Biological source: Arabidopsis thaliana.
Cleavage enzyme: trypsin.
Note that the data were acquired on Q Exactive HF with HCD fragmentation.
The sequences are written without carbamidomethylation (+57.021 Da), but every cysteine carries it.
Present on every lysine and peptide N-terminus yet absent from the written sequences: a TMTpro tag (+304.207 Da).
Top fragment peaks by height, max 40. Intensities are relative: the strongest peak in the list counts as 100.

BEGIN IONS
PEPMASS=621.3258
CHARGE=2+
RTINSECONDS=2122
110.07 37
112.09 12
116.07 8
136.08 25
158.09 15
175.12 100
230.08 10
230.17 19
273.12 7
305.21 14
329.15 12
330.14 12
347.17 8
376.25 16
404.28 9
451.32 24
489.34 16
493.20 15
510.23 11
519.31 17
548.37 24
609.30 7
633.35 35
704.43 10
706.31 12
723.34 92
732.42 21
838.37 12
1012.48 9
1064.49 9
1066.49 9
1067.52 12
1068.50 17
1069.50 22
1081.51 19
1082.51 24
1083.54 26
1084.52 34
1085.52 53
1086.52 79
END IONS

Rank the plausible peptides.
1. VDNVYGDR | 99%

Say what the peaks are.
  112.09 imm. R-NH3
  136.08 imm. Y
  158.09 y1-NH3
  175.12 y1
  230.08 DN internal
  273.12 y2-NH3
  305.21 tag ion
  329.15 DNV internal
  330.14 y3-NH3
  347.17 y3
  404.28 b1
  493.20 y4-NH3
  510.23 y4
  519.31 b2
  609.30 y5
  633.35 b3
  704.43 a4
  706.31 y6-NH3
  723.34 y6
  732.42 b4
  838.37 y7
  1067.52 b7